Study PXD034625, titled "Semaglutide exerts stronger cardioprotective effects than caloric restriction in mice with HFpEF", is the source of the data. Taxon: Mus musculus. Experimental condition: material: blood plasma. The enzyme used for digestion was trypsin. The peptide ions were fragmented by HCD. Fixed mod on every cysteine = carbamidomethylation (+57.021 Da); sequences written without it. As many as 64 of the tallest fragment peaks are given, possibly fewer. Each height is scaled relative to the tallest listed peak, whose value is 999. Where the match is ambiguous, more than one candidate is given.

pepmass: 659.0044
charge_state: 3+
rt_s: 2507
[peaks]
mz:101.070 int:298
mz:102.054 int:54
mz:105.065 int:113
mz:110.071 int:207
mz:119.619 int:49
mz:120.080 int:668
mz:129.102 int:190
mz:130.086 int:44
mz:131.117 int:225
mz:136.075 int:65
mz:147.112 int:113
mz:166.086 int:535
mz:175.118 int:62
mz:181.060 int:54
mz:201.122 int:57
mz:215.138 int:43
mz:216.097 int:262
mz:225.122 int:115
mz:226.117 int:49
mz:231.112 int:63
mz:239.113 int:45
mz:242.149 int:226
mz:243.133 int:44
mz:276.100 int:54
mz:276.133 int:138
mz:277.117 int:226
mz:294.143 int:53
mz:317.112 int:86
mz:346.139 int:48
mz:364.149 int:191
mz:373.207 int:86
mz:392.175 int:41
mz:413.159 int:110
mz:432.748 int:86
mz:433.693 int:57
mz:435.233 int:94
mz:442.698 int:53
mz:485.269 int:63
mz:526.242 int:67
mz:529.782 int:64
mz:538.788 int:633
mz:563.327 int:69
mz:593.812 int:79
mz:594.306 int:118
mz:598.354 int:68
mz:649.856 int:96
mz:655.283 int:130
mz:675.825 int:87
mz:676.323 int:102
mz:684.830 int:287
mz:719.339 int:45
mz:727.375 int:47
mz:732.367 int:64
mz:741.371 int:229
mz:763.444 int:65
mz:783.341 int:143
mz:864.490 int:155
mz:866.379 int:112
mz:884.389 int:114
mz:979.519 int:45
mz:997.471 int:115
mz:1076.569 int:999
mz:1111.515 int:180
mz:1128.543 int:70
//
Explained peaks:
- y1 +F, 166.09
- y2 +Q, 294.14
- b2 +M(+15.99)Q, 276.10
- b3 +H, 413.16
- b4 +L, 526.24
- b5 +E, 655.28
- b6 +Q, 783.34
- b6 2+, 392.18
- b7 +T, 884.39
- b7 2+, 442.70
- b8 +L, 997.47
- b9 +N, 1111.52
- b11 2+ +KE, 684.83
- b12 2+ +L, 741.37
- y2-H2O, 276.13
- y2-NH3, 277.12
- y3-NH3, 364.15
- b6-CH4SO, 719.34
- b7-H2O, 866.38
- b7-H2O 2+, 433.69
- b11-H2O 2+, 675.83
- b11-NH3 2+, 676.32
- b12-H2O 2+, 732.37
- int(IS), 201.12
- int(TL), 215.14
- int(SQ), 216.10
- int(LE-H2O), 225.12
- int(LE), 243.13
- int(LNKE), 485.27
- imm(Q), 101.07
- imm(E), 102.05
- imm(H), 110.07
- imm(F), 120.08
Best match: M(+15.99)QHLEQTLNKELISQF
Match probability: 95%
Explained intensity: 54% | Bonds covered: 12 of 15 | Source protein: Alpha-1-antitrypsin 1-4 (Serpina1d, Q00897) | Protein's organism: Mus musculus | Order not fixed by the main ion series: M1-Q2, K10-E11, I13-S14